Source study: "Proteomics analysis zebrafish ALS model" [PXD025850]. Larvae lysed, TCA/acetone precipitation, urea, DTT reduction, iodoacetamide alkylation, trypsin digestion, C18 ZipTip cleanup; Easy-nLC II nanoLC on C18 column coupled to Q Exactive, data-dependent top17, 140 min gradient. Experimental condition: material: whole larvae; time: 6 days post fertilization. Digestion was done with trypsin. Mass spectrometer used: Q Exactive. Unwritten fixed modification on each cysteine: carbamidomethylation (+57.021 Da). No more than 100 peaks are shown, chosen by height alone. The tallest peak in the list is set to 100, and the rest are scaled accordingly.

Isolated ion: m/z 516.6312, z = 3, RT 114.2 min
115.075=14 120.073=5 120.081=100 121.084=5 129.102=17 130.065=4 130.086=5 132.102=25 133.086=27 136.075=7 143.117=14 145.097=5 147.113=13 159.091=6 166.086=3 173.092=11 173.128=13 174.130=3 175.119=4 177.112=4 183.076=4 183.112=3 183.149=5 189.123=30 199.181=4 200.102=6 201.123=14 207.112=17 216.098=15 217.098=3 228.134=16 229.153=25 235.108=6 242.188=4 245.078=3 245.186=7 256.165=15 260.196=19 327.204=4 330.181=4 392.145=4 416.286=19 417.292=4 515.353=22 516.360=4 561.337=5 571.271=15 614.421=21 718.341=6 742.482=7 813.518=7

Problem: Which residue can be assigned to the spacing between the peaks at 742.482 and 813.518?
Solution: Taking the difference yields 71.036, in agreement with alanine (A), residue mass 71.037.

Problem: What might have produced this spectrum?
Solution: FSISQATAQVVGVLK (confidence 99%)

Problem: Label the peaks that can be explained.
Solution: 120.08 imm. F | 121.08 imm. F isotope | 129.10 y1-H2O+ | 130.09 y1-NH3+ | 145.10 AT-CO internal | 147.11 y1+ | 173.09 AT internal | 173.13 SI-CO internal | 174.13 SI-CO internal isotope | 183.11 SI-H2O internal | 200.10 QA internal | 201.12 SI internal | 207.11 a2+ | 216.10 SQ internal | 217.10 b2-H2O+ | 228.13 QV internal | 235.11 b2+ | 242.19 y2-H2O+ | 256.17 VVG internal | 260.20 y2+ | 327.20 QVV internal | 330.18 b3-H2O+ | 416.29 y4+ | 417.29 y4+ isotope | 614.42 y6+ | 718.34 b7-NH3+ | 742.48 y7+ | 813.52 y8+

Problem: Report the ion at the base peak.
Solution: Ion imm. F is the peak at m/z 120.081: the immonium ion of phenylalanine.

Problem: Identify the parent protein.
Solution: F-actin-capping protein subunit alpha (capza1a, Q7ZUR4), residues 179 to 193.